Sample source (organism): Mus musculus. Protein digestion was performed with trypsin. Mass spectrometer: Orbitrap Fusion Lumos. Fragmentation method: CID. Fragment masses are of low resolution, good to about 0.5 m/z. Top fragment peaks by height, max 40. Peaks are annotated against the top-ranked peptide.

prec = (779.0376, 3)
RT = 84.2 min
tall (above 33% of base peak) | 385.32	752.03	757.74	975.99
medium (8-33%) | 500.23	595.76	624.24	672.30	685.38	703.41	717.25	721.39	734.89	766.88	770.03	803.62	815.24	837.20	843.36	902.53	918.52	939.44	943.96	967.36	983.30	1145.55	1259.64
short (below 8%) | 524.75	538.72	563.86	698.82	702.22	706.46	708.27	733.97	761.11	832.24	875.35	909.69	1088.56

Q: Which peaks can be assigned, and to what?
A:
385.32 y3 +PLR
500.23 y4 +D
672.30 y6 +GD
902.53 y8 +VM
1088.56 y9 +W
1145.55 y10 +G
1259.64 y11 +N
698.82 y12²⁺ +H
721.39 b4
939.44 b6 +M(ox)A
538.72 b7²⁺ +H
595.76 b8²⁺ +N
624.24 b9²⁺ +G
717.25 b10²⁺ +W
766.88 b11²⁺ +V
918.52 b14²⁺ +MGD
975.99 b15²⁺ +D
703.41 b4-H2O
708.27 b10-H2O²⁺
757.74 b11-H2O²⁺

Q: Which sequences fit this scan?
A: (tmt)-AC(cam)FLM(ox)AHNGWVMGDDPLR
Assignment confidence: confident, 99%
Next best: none close